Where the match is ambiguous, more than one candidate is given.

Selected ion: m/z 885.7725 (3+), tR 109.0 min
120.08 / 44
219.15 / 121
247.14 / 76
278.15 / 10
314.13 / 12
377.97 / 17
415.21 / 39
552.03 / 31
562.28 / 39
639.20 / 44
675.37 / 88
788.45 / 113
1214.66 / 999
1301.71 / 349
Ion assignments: y2 +MK at 278.15, y3 +H at 415.21, y4 +F at 562.28, y5 +L at 675.37, y6 +L at 788.45, y10 at 1214.66, y11 +S at 1301.71, b2 +FV at 247.14, a2 at 219.15, int(PTD) at 314.13, immonium F at 120.08
Sequences that fit: {"FVLDTSESVTM(+15.99)QSPTDILLFHMK": 0.90}
Modified residues: oxidation on M11; Elemental formula: C118H187N27O38S2; Theoretical neutral mass: 2654.2972 Da; Intensity explained: 95%; Cleavages seen: 8 of 22; From protein: Collagen alpha-2(VI) chain (COL6A2, P12110); Organism: Homo sapiens; Observed mass: 2654.296 Da; Order not shown by the fragments: F1-V2, L3-Q12, P14-I17, M22-K23

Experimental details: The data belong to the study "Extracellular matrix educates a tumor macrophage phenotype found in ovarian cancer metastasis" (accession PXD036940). Material from Homo sapiens was analysed. Sample details: clinical group: ovarian cancer metastasis; extract: ECM enrichment, urea solubilization, trypsin digest. The peptides result from digestion with trypsin. Data were collected on Q Exactive.